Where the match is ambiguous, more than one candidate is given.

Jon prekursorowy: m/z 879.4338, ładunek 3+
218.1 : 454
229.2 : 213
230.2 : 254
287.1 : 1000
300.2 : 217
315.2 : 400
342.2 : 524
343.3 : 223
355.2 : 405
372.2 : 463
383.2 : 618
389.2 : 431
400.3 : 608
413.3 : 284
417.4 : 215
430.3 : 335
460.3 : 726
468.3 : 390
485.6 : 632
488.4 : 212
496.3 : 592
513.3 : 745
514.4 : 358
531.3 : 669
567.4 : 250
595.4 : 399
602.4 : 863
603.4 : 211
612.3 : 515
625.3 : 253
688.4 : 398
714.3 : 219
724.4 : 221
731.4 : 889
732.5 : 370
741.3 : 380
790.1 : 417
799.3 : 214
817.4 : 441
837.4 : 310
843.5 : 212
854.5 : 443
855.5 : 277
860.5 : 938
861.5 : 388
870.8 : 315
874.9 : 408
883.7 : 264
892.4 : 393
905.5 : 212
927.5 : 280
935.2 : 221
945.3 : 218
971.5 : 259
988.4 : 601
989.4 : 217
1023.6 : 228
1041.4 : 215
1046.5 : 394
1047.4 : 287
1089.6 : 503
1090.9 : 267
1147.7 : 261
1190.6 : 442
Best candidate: GNDLLVEIWQDYTTQEEAAAK[Carbamyl]AK
Estimated confidence: probable
Modified residues: carbamylation on K21 | Formula: C115H178N30O41 | Monoisotopic mass: 2635.2766 Da | Precursor mass error: +1.1 ppm | Share of listed intensity explained: 51% | Cleavages seen: 16 of 22 | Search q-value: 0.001 | Source protein: Myosin-4 (unc-54, P02566) | Protein positions: 614-636 | Observed mass: 2635.280 Da | Order not shown by the fragments: G1-D3, L5-V6, Q10-Y12, A22-K23
Peak labels: y(2) (218.1) | b(3) (287.1) | b(4)-NH3 (383.2) | y(3) (389.2) | b(4) (400.3) | y(4) (460.3) | b(5) or y(5)-H2O (513.3) | y(5) (531.3) | y(6) (602.4) | y(6) isotope (603.4) | b(6) (612.3) | y(7) (731.4) | y(7) isotope (732.5) | b(7) (741.3) | y(14) 2+ (799.3) | y(8)-NH3 (843.5) | b(8) (854.5) | b(8) isotope (855.5) | y(8) (860.5) | y(8) isotope (861.5) | y(9)-NH3 (971.5) | y(9) (988.4) | y(9) isotope (989.4) | y(10) (1089.6) | y(11) (1190.6)

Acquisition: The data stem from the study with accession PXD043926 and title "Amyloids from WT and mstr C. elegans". Sample origin: Caenorhabditis elegans. Recorded for this sample: strain: N2; genotype: wild type; material: whole worms; time: young adult; extract: amyloid enrichment (water-recovered, NaCl-precipitated insoluble fraction). Digestion was done with trypsin. Instrument = Orbitrap Fusion Lumos; fragmentation = HCD. MS2 resolution: low (0.5 m/z tolerance).